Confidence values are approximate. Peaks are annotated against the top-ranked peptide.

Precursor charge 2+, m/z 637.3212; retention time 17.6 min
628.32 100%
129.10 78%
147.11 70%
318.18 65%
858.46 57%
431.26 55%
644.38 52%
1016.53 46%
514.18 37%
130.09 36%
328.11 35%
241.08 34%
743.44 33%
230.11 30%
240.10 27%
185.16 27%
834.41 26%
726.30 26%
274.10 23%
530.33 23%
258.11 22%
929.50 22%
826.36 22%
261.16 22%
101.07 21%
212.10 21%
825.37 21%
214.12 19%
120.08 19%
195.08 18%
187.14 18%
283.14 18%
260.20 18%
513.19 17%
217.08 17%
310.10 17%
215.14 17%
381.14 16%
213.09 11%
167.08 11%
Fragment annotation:
147.11	y1
261.16	y2
318.18	y3
431.26	y4
530.33	y5
644.38	y6
743.44	y7
858.46	y8
929.50	y9
1016.53	y10
258.11	b2
129.10	y1-H2O
130.09	y1-NH3
240.10	b2-H2O
241.08	b2-NH3
328.11	b3-NH3
513.19	b5-H2O
514.18	b5-NH3
726.30	b7-H2O
825.37	b8-H2O
826.36	b8-NH3
101.07	a1
230.11	a2
628.32	prec-H2O++
214.12	int VN
217.08	int ES
274.10	int SAD
Possible peptides:
1. QESADVNVIGNK (99%)
Mass error: -2.5 ppm
Cleavages seen: 10 of 11
Source protein: Histone acetyltransferase KAT6B (KAT6B, Q8WYB5)
Order taken from the database: Q1-E2

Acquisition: Taxonomy: Homo sapiens. Proteins analysed by LC-MS/MS on a Q Exactive. Recorded for this sample: method: Q Exactive, LC-MS/MS. Digestion of the proteins employed trypsin. Ions fragmented via HCD.